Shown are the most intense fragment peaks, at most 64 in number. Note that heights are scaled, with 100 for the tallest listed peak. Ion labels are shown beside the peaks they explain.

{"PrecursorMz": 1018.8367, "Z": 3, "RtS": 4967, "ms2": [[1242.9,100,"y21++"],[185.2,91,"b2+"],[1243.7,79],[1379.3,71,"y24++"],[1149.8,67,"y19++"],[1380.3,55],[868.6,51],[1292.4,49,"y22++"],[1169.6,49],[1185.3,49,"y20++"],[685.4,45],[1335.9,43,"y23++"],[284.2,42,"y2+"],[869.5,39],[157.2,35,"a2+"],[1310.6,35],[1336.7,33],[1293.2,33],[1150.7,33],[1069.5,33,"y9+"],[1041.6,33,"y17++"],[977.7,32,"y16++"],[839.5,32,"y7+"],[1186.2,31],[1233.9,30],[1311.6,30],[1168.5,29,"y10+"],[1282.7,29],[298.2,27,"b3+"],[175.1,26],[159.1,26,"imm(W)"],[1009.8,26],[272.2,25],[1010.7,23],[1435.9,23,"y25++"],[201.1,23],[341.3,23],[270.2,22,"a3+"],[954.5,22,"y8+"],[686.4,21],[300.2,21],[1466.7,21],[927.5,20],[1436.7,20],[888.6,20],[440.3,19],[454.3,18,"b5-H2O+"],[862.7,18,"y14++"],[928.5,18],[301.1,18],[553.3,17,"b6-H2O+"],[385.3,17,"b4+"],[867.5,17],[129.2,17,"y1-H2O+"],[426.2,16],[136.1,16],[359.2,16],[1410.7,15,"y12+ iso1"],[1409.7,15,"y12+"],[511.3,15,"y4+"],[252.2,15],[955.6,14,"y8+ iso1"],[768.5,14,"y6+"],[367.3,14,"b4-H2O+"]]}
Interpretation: LALSSVDASEQTEWQQLVDDAKENLHK
Conf.: 99%
Molecular formula: C131H208N36O48
Calculated mass: 3053.4942 Da
Precursor mass error: -1.9 ppm
Matched intensity: 51%
Source protein: Kinetochore-associated protein 1 (KNTC1, P50748)
Location: 438-464
Organism: Homo sapiens
Observed mass: 3053.488 Da
Order not shown by the fragments: L1-A2, S9-E10, T12-E13, W14-Q15, Q16-L17, K22-E23, N24-L25, H26-K27

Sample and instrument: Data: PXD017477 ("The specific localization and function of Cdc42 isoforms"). The analysed material came from Homo sapiens. Sample details: strain: HEK; material: cell lysate; extract: GFP-Trap immunoprecipitation, on-bead trypsin/LysC digest; time: 2 days after transfection. Proteolytic enzyme: trypsin. Instrument: Orbitrap Fusion (fragmentation by HCD). Fragment m/z values are accurate only to about 0.5.